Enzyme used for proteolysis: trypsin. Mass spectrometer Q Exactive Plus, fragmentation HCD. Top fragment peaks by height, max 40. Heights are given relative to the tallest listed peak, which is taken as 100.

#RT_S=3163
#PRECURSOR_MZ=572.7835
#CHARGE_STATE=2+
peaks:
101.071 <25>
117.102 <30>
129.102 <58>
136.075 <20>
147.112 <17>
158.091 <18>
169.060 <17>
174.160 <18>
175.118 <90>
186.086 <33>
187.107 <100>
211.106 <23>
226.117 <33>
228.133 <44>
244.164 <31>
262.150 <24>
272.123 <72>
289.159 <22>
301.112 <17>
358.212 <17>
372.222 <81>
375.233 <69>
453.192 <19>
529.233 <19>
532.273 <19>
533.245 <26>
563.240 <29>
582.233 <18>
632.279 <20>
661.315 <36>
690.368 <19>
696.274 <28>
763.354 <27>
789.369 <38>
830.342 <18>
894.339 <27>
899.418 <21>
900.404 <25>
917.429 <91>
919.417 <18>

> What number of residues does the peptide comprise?
Residues: 9.

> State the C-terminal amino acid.
Arginine, i.e. R.

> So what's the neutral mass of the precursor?
Subtract 1.00728 from the m/z and multiply the result by 2: 1143.552 Da.

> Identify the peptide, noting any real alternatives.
{"VQQQEEVER": "99%"}

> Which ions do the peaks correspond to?
101.071 → imm. Q
158.091 → y1-NH3+
175.118 → y1+
211.106 → b2-NH3+
228.133 → b2+
532.273 → y4+
661.315 → y5+
789.369 → y6+
899.418 → y7-H2O+
900.404 → y7-NH3+
917.429 → y7+

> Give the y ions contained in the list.
y1, y4, y5, y6 and y7.

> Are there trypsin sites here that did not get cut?
It has none.

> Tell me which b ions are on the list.
b2.